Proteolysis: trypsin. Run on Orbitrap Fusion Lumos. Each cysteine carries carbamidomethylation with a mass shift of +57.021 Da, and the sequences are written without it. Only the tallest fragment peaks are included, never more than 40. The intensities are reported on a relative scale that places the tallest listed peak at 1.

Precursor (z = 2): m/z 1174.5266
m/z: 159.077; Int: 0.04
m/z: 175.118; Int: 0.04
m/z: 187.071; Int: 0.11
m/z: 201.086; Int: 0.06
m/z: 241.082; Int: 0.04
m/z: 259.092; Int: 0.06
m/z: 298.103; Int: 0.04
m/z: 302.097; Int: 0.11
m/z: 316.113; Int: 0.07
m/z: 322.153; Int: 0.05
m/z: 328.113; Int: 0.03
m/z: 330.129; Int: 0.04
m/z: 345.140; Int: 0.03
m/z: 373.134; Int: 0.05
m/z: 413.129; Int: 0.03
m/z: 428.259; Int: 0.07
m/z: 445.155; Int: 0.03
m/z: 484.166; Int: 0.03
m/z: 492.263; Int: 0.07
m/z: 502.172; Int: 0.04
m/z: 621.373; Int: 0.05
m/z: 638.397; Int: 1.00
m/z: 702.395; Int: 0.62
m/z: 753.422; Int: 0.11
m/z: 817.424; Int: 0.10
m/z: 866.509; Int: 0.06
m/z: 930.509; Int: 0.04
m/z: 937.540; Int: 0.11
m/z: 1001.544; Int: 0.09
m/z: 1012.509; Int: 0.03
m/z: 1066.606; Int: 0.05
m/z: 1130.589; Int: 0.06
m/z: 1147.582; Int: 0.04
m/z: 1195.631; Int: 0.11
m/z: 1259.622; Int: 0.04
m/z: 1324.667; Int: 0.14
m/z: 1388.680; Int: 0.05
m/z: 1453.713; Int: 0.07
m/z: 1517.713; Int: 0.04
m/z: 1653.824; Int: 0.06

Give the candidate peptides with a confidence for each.
GEDAEESLEEEEALDPLGIM[Oxidation]R (high, 99%)

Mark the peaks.
159.077  a(2)
175.118  y(1)
187.071  b(2)
201.086  AE internal
241.082  EE-H2O internal
259.092  EE internal
298.103  EDA-H2O internal
302.097  b(3)
316.113  EDA internal
322.153  y(2)
330.129  AEE internal
345.140  a(4)
373.134  b(4)
428.259  y(4)-CH4SO
445.155  EDAE internal
484.166  b(5)-H2O
492.263  y(4)
502.172  b(5)
638.397  y(6)-CH4SO
702.395  y(6)
753.422  y(7)-CH4SO
817.424  y(7)
866.509  y(8)-CH4SO
930.509  y(8)
937.540  y(9)-CH4SO
1001.544  y(9)
1130.589  y(10)
1195.631  y(11)-CH4SO
1259.622  y(11)
1324.667  y(12)-CH4SO
1388.680  y(12)
1453.713  y(13)-CH4SO
1517.713  y(13)
1653.824  y(15)-CH4SO

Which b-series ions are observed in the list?
b2, b3, b4 and b5.

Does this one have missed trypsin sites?
Zero.

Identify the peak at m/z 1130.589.
That's y(10) at m/z 1130.589, in other words the last 10 residues (EALDPLGIMR), charge 1+.

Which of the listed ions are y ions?
y1, y2, y4, y6, y7, y8, y9, y10, y11, y12 and y13.